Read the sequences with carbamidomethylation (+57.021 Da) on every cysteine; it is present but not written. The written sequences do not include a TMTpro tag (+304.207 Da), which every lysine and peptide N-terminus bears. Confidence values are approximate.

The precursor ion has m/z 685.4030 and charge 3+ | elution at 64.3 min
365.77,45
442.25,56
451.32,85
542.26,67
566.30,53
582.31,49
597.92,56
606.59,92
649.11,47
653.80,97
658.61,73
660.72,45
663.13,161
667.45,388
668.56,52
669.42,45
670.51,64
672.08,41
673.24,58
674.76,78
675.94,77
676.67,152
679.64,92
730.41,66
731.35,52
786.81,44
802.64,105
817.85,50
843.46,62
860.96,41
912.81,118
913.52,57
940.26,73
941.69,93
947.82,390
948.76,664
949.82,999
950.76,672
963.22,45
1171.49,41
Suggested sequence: CQHLQAEKK
Conf.: 0.99
PTMs: only the fixed ones
Calculated monoisotopic mass: 2053.1924 Da
Precursor mass error: -2.6 ppm
Explained intensity: 16%
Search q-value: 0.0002
Protein: Myosin-9 (MYH9, P35579)
Location: 931-939
Taxon: Homo sapiens
Matched peaks:
* 451.32 = y1
* 542.26 = y4^2
* 606.59 = y5^2
* 663.13 = y6^2
* 730.41 = b3
* 365.77 = b3^2
* 843.46 = b4
* 1171.49 = b7
* 802.64 = b8^2
* 653.80 = y6-H2O^2
* 679.64 = precursor-H2O^3

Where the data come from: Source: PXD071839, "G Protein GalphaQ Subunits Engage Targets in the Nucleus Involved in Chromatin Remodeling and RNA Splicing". Species: Homo sapiens. Sample conditions: strain: HEK293A; material: cells; extract: streptavidin pulldown of biotinylated proteins; multiplexed conditions: Galphaq(Q209L)-TurboID, Galphaq(wild type)-TurboID, TurboID-CaaX control. Digestion of the proteins employed trypsin. Precursors were fragmented using CID; instrument: Orbitrap Fusion. Fragment masses are of low resolution, good to about 0.5 m/z.